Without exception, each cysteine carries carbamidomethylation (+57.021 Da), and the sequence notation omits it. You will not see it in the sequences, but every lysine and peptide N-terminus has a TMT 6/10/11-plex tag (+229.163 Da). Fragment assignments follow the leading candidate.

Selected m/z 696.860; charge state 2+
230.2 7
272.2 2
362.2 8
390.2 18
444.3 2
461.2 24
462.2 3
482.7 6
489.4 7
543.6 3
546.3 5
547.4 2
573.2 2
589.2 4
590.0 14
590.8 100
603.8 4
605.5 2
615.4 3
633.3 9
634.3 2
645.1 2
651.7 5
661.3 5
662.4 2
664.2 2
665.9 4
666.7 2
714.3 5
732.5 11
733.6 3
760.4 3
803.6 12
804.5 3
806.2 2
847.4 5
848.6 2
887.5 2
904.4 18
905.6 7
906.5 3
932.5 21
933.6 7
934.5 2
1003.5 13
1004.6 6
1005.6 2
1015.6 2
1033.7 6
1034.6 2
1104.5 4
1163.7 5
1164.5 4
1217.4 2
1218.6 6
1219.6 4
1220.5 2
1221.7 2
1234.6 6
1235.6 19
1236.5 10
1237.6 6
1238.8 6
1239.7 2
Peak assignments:
y6	661.3
y7	760.4
y8	847.4
y9	904.4
y10	1003.5
b1	390.2
b3	546.3
b4	633.3
b5	732.5
b6	803.6
b7	932.5
b8	1033.7
b9	1104.5
b10	1218.6
y9-NH3	887.5
b4-H2O	615.4
b5-H2O	714.3
a1	362.2
y4 or a2	461.2
b3 iso1	547.4
b4 iso1	634.3
y6 iso1	662.4
b5 iso1	733.6
b6 iso1	804.5
y8 iso1	848.6
y9 iso1	905.6
b7 iso1	933.6
y10 iso1	1004.6
b8 iso1	1034.6
b10 iso1	1219.6
Potential peptides:
  CVGSVAETANR (99%)
Mods: only the fixed ones
Chemical formula: C53[13C]4H98N17[15N]O20S
Calculated mass: 1391.7030 Da
Share of listed intensity explained: 47%
Backbone bonds with an ion: 10 of 10
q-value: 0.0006
Order not fixed by the main ion series: none

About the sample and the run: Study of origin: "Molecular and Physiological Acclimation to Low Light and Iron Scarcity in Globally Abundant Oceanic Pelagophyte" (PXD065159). Biological source: Pelagomonas calceolata. Recorded for this sample: strain: CCMP1756; material: cells; medium: Aquil synthetic seawater; mixed conditions: iron replete, deplete and resupply at high and low light, day and night, plus pooled reference; fraction: 4. The proteins had been digested by trypsin. The measurements used LTQ Orbitrap Velos as the mass spectrometer and CID for fragmentation. MS2 resolution: low (0.5 m/z tolerance).